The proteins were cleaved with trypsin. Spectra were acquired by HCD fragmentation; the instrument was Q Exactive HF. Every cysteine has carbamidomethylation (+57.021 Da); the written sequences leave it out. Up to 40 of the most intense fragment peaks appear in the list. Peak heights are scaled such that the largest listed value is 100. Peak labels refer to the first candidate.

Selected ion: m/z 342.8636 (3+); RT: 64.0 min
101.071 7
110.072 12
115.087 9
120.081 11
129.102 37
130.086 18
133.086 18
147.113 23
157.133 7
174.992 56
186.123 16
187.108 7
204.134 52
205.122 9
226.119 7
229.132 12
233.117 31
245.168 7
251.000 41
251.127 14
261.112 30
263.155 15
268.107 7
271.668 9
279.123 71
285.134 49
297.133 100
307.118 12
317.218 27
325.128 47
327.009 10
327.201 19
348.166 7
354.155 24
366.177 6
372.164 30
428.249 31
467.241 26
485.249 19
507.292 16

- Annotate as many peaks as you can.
  101.071 -> imm Q | 110.072 -> imm H | 120.081 -> imm F | 129.102 -> y1-H2O | 130.086 -> y1-NH3 | 147.113 -> y1 | 186.123 -> y2-H2O | 187.108 -> y2-NH3 | 204.134 -> y2 | 263.155 -> y5-NH3++ | 271.668 -> y5++ | 285.134 -> b2 | 317.218 -> y3 | 354.155 -> b3-H2O | 372.164 -> b3 | 428.249 -> y4-NH3 | 467.241 -> b4-H2O | 485.249 -> b4

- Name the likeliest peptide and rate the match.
  FHSLPQLGK
Chance of being right: 0.99

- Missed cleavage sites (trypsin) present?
  The peptide contains none.